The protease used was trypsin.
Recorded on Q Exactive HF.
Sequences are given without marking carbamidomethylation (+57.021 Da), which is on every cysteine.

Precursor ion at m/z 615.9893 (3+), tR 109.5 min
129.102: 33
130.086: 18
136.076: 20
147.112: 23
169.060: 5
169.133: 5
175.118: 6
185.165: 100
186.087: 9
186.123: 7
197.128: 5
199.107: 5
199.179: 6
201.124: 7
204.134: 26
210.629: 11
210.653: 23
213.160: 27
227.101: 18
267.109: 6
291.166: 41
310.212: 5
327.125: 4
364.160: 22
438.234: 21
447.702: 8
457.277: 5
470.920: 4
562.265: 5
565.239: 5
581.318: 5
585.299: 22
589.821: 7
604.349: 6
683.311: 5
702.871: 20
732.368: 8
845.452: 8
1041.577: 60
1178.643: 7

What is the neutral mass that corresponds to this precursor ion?
Taking the proton mass 1.00728 off the m/z and then multiplying by 3 gives 1844.946 Da.

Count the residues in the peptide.
16 residues.

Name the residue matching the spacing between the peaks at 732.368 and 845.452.
The gap equals 113.084 and corresponds to leucine or isoleucine (L/I), which has a residue mass of 113.084.

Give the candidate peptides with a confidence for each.
IVNDPEHPVLFFFSGK
ID confidence: near certain

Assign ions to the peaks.
| m/z | ion |
|---|---|
| 129.102 | y1-H2O |
| 130.086 | y1-NH3 |
| 147.112 | y1 |
| 169.133 | internal PV-CO |
| 185.165 | a2 |
| 186.123 | y2-H2O |
| 197.128 | internal PV |
| 199.107 | internal PE-CO |
| 204.134 | y2 |
| 213.160 | b2 |
| 227.101 | internal PE |
| 267.109 | internal EH |
| 291.166 | y3 |
| 310.212 | internal PVL |
| 327.125 | internal NDP |
| 364.160 | internal PEH |
| 438.234 | y4 |
| 457.277 | internal PVLF |
| 585.299 | y5 |
| 589.821 | y10 2+ |
| 604.349 | internal PVLFF |
| 702.871 | y12 2+ |
| 732.368 | y6 |
| 845.452 | y7 |
| 1041.577 | y9 |
| 1178.643 | y10 |